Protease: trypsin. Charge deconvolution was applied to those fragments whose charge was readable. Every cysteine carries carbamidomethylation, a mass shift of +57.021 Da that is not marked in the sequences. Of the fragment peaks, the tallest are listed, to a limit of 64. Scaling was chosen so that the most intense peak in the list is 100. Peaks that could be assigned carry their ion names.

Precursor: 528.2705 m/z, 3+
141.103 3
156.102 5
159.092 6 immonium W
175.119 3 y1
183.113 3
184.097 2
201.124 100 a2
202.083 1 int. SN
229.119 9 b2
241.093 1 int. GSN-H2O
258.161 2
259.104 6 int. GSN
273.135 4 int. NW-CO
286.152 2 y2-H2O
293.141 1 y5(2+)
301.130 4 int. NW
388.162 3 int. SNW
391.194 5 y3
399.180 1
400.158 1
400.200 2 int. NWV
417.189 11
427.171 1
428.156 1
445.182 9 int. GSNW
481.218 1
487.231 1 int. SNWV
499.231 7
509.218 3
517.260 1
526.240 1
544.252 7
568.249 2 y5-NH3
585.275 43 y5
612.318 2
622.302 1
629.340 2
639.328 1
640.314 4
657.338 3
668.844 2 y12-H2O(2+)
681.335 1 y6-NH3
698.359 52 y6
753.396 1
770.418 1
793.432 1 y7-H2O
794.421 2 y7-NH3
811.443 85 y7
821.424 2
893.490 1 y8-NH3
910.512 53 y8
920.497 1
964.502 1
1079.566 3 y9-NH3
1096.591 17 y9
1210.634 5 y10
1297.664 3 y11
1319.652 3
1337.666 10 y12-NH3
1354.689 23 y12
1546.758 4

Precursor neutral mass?
It comes to 1581.790 Da, via (m/z − 1.00728) × 3.

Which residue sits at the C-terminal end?
Arginine (R)

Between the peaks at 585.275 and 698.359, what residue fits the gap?
A difference of 113.084 is observed; it matches leucine or isoleucine (L/I), residue mass 113.084.

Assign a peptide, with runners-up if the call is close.
DIGSNWVILGHSER
Certainty: 99%
Alternatives: none close

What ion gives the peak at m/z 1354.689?
The ion y12 gives the peak at m/z 1354.689; it corresponds to the last 12 residues (GSNWVILGHSER), charge 1+.

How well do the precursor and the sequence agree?
The calculated value is m/z 528.2706, and the resulting error is -0.2 ppm.